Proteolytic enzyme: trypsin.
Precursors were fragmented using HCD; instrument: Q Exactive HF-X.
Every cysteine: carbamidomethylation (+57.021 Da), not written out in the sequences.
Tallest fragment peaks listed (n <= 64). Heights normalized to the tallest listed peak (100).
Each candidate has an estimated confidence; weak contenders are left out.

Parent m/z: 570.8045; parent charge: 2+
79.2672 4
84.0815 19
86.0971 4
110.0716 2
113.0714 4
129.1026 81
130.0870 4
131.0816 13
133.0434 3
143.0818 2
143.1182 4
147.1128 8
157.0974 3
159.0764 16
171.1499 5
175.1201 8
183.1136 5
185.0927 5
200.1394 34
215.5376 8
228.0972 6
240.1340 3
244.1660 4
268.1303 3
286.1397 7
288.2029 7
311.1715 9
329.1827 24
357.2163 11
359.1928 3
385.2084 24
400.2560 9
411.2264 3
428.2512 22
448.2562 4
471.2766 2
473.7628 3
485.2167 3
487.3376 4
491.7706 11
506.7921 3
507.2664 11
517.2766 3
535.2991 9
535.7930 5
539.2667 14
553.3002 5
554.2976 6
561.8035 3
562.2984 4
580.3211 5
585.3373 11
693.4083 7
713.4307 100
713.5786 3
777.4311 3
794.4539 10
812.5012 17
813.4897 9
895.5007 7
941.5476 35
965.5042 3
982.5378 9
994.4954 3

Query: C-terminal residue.
Lysine, symbol K.

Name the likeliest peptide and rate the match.
ASSTTIRYNK, 99%

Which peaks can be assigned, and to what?
- y1-H2O, 129.1026
- immonium K-NH3, 84.0815
- b2, 159.0764
- a2, 131.0816
- y8++, 491.7706
- y6, 794.4539
- y8, 982.5378
- y1, 147.1128
- y7, 895.5007
- y5, 693.4083
- b3-H2O, 228.0972
- y4, 580.3211
- immonium L/I, 86.0971
- y7++, 448.2562
- y1-NH3, 130.0870
- b9, 994.4954
- y6-NH3, 777.4311
- y8-NH3, 965.5042
- parent-H2O++, 561.8035
Probably mixed in: AKEVPEAIRK [z=2] - b2 200.1394, b3 329.1827, b4 428.2512, y4 487.3376, y6 713.4307, y7 812.5012, y8 941.5476